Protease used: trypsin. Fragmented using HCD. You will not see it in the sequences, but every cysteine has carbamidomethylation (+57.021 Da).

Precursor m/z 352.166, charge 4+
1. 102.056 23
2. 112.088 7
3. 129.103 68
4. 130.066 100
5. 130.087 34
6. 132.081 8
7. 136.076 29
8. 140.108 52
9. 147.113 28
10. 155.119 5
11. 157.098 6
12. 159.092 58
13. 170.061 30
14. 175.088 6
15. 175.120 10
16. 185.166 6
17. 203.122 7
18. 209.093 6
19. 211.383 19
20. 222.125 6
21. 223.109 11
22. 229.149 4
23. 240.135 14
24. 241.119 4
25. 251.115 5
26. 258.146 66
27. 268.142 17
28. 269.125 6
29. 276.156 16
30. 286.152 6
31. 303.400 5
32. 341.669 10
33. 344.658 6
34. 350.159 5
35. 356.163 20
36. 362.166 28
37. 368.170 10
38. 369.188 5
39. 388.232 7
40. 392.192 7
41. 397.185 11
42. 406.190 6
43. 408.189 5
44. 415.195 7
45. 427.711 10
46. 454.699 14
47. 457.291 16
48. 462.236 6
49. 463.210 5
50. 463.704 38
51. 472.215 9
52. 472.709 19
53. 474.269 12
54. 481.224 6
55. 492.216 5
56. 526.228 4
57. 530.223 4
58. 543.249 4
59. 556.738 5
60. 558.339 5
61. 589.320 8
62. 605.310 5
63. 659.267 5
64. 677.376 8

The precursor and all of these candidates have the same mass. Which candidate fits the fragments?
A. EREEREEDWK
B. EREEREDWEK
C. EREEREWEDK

B
Matched b and y fragment ions: 3 for A, 6 for B and 3 for C.

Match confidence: 0.99
Ions assigned: 147.113 y1; 276.156 y2; 462.236 y3; 286.152 b2; 415.195 b3; 472.709 b7++; 129.103 y1-H2O; 130.087 y1-NH3; 258.146 y2-H2O; 223.109 y3-NH3++; 268.142 b2-H2O; 269.125 b2-NH3; 397.185 b3-H2O; 526.228 b4-H2O; 341.669 b5-H2O++; 406.190 b6-H2O++; 463.704 b7-H2O++; 556.738 b8-H2O++; 102.056 a1; 530.223 int(ERED); 112.088 immonium R-NH3; 159.092 immonium W